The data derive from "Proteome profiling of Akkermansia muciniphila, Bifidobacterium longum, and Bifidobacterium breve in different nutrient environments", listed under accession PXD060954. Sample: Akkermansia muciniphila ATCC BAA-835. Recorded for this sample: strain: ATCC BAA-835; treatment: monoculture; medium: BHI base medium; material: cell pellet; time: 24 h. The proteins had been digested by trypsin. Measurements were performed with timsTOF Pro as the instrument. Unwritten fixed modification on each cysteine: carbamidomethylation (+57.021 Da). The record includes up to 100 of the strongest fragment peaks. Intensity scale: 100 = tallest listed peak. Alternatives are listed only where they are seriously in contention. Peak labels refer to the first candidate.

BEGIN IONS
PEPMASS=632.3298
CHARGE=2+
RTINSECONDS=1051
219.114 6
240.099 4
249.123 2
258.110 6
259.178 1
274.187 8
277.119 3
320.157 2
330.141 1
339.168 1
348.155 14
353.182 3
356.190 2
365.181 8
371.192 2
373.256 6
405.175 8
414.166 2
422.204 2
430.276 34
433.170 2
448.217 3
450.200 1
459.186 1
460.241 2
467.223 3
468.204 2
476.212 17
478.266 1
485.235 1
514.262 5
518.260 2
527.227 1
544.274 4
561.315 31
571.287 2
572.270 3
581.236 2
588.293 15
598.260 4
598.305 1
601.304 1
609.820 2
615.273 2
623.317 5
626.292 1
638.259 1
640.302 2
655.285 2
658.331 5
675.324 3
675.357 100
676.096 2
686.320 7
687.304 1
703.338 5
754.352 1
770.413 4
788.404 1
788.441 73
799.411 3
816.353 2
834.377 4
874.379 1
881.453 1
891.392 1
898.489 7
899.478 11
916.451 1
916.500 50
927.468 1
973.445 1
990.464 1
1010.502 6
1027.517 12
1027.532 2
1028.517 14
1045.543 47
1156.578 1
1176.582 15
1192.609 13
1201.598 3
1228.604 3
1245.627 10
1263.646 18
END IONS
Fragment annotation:
mz,ion
219.114,b2
240.099,EQ-H2O internal
249.123,FE-CO internal
258.110,EQ internal
274.187,y2
277.119,FE internal
320.157,a3
330.141,b3-H2O
348.155,b3
353.182,EQL-H2O internal
356.190,QLN internal
371.192,EQL internal
373.256,y3
405.175,FEQ internal
430.276,y4
448.217,a4
459.186,b4-NH3
476.212,b4
485.235,EQLN internal
518.260,FEQL internal
561.315,y5
571.287,b5-H2O
572.270,b5-NH3
588.293,y10-NH3^2
623.317,precursor-H2O^2
658.331,y6-NH3
675.357,y6
703.338,b6
788.441,y7
834.377,b7
874.379,b8-NH3
891.392,b8
899.478,y8-NH3
916.500,y8
973.445,b9-NH3
990.464,b9
1027.532,y9-H2O
1028.517,y9-NH3
1045.543,y9
1192.609,y10
1263.646,precursor
Interpretation: AFEQLNMGVVR
ID confidence: 99%
Modified residues: none; Intensity explained: 79%; Cleavages seen: 9 of 10; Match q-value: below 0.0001; Order not shown by the fragments: V10-R11